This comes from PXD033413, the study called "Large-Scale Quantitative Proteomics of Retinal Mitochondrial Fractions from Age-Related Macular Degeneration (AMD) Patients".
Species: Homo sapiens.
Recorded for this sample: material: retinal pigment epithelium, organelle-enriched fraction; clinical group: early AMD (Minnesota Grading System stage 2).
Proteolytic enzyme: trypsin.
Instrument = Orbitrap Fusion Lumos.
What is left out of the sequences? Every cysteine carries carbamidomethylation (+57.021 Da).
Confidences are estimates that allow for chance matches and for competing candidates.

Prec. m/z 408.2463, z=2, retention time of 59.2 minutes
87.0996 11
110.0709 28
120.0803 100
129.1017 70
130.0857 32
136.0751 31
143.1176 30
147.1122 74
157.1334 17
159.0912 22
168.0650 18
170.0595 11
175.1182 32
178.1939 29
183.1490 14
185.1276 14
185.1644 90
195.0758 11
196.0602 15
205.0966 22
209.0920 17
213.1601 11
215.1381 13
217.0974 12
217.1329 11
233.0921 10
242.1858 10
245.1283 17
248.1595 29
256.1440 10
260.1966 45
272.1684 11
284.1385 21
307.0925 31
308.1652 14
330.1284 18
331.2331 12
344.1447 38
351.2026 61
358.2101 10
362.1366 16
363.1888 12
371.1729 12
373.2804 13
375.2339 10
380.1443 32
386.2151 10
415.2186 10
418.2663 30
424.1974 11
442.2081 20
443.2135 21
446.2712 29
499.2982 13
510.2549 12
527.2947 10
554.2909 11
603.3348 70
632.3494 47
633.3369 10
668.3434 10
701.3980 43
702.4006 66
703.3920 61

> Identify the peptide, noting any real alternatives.
LVDDILK, confident

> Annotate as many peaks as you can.
185.1644 a2; 147.1122 y1; 603.3348 y5; 129.1017 y1-H2O; 702.4006 y6; 260.1966 y2; 344.1447 internal DDI; 130.0857 y1-NH3; 443.2135 b4; 330.1284 internal VDD; 373.2804 y3; 213.1601 b2; 415.2186 a4; 242.1858 y2-H2O
Probably mixed in: IAWALSR, charge 2, m/z 408.74; its peaks: 175.1182 y1; 185.1276 b2; 375.2339 y3; 446.2712 y4; 632.3494 y5; 703.3920 y6